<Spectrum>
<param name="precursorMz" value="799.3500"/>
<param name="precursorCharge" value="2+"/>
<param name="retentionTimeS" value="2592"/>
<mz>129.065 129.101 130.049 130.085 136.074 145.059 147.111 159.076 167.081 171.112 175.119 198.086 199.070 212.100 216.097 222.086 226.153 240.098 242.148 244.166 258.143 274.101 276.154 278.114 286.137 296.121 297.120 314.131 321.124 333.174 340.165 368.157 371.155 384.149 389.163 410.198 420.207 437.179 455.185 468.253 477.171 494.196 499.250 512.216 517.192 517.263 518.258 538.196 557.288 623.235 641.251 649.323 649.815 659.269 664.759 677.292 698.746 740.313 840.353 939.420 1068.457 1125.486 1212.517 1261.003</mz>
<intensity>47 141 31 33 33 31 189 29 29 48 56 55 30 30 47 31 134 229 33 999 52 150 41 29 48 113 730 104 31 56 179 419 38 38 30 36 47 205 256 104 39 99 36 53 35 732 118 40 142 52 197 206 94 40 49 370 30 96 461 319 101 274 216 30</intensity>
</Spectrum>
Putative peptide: Q[Deamidated]QGASGEVYC[Carbamidomethyl]PSGEK
Match confidence: 50%
Not ruled out: QQGASGEVYC[Carbamidomethyl]PSGEK as its M+1 isotope - 45%
Protein match: Interferon regulatory factor 2-binding protein 2 (IRF2BP2, Q7Z5L9)
Annotation (first sequence):
147.111  y(1)
276.154  y(2)
333.174  y(3)
420.207  y(4)
517.263  y(5)
677.292  y(6)
840.353  y(7)
939.420  y(8)
1068.457  y(9)
1125.486  y(10)
1212.517  y(11)
659.269  b(7)
129.101  y(1)-H2O
130.085  y(1)-NH3
258.143  y(2)-H2O
499.250  y(5)-H2O
240.098  b(2)-H2O
297.120  b(3)-H2O
368.157  b(4)-H2O
455.185  b(5)-H2O
512.216  b(6)-H2O
641.251  b(7)-H2O
740.313  b(8)-H2O
129.065  int. GA
145.059  int. SG
159.076  int. AS
198.086  int. GAS-H2O
216.097  int. GAS
274.101  int. SGE
286.137  int. GEV
371.155  int. PSGE
136.074  imm Y

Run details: The sample is from Homo sapiens. Sample conditions: material: erythroid cells differentiated from umbilical cord blood; fraction: SCX fraction 1; method: label-free, Q Exactive. Cleaved with trypsin. Fragment ions were generated by HCD.